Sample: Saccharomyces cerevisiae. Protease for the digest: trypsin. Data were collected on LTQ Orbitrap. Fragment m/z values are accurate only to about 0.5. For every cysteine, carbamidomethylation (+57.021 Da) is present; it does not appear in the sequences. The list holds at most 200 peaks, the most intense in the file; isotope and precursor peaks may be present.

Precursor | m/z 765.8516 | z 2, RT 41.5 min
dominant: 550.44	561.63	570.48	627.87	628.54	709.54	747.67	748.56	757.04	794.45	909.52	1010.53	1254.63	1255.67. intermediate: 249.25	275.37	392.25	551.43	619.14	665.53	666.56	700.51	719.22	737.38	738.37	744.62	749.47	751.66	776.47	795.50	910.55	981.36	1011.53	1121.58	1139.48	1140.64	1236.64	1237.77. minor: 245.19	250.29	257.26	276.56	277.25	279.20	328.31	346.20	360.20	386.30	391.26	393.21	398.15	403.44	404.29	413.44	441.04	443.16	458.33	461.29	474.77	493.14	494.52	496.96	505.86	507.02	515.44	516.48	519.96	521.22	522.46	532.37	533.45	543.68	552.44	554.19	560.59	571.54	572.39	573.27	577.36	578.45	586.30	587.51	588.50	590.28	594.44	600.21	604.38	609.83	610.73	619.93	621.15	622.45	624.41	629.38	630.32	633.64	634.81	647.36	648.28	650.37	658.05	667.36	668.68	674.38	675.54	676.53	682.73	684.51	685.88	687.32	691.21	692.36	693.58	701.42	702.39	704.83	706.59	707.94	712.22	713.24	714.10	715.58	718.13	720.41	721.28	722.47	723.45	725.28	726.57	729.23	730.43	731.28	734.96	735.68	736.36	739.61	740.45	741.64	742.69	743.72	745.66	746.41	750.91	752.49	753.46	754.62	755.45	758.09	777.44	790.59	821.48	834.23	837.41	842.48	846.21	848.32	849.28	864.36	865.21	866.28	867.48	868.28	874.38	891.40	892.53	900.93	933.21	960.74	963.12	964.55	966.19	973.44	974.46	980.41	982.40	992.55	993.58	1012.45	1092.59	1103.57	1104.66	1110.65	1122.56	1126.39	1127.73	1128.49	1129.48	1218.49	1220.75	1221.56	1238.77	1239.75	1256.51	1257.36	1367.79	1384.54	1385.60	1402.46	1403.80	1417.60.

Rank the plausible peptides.
LYDETDEDFQKK
Confidence: 99%
Next best: nothing close

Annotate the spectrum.
a2 at 249.25, y2-H2O at 257.26, y2 at 275.37, b2 at 277.25, y3-NH3 at 386.30, b3 at 392.25, b3 isotope at 393.21, b4 at 521.22, y4-H2O at 532.37, y4 at 550.44, y4 isotope at 551.43, y9++ at 570.48, b5-H2O at 604.38, y10++ at 627.87, y5 at 665.53, y5 isotope at 666.56, y11-H2O++ at 700.51, y11++ at 709.54, b6 at 737.38, b6 isotope at 738.37, parent-H2O++ at 757.04, y6-H2O at 776.47, y6 at 794.45, y6 isotope at 795.50, y7-H2O at 891.40, y7 at 909.52, y7 isotope at 910.55, b8 at 981.36, b8 isotope at 982.40, y8-H2O at 992.55, y8 at 1010.53, y8 isotope at 1011.53, y9-H2O at 1121.58, y9 at 1139.48, y9 isotope at 1140.64, y10-H2O at 1236.64, y10-H2O isotope at 1237.77, y10 at 1254.63, y10 isotope at 1255.67

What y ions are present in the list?
y2, y4, y5, y6, y7, y8, y9, y10 and y11.

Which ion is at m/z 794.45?
m/z 794.45 corresponds to y6, i.e. the last 6 residues (EDFQKK), charge 1+.

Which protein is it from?
Protein-lysine N-methyltransferase EFM5 (EFM5, P53200), residues 39 to 50.

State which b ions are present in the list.
b2, b3, b4, b6 and b8.